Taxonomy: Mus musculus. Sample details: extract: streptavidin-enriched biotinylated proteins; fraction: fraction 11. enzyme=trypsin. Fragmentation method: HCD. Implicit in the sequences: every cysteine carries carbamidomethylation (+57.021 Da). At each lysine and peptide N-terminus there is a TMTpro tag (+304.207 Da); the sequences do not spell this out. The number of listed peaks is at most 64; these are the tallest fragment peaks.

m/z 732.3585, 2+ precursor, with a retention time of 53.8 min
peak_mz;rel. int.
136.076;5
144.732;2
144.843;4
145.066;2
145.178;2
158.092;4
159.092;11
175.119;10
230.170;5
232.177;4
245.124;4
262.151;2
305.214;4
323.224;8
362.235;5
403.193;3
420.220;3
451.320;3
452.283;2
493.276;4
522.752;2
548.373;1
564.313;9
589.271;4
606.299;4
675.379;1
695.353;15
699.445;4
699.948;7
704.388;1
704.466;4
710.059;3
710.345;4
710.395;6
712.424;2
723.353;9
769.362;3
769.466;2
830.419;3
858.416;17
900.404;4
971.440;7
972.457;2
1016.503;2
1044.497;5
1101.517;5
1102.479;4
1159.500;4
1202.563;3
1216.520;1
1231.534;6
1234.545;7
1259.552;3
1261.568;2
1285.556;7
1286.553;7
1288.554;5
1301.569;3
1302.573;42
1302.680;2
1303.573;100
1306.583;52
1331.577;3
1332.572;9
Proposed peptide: GMAMYWGTSR
How sure: 99%
Mods: only the fixed ones; Elemental formula: C58[13C]7H99N15[15N]2O17S2; Monoisotopic mass: 1462.7022 Da; Precursor mass error: +0.2 ppm; Share of listed intensity explained: 32%; Bonds covered: 9 of 9; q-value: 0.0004; Residues whose order the peaks leave open: none
Annotation:
imm Y 136.08
y1-NH3 158.09
imm W 159.09
y1 175.12
y2-NH3 245.12
y2 262.15
cleaved tag 305.21
b1 362.24
y4-NH3 403.19
y4 420.22
b2 493.28
b3 564.31
y5-NH3 589.27
y5 606.30
b4 695.35
parent-H2O(2+) 723.35
y6 769.36
a5 830.42
b5 858.42
y7 900.40
y8 971.44
a6 1016.50
b6 1044.50
b7 1101.52
y9 1102.48
b8 1202.56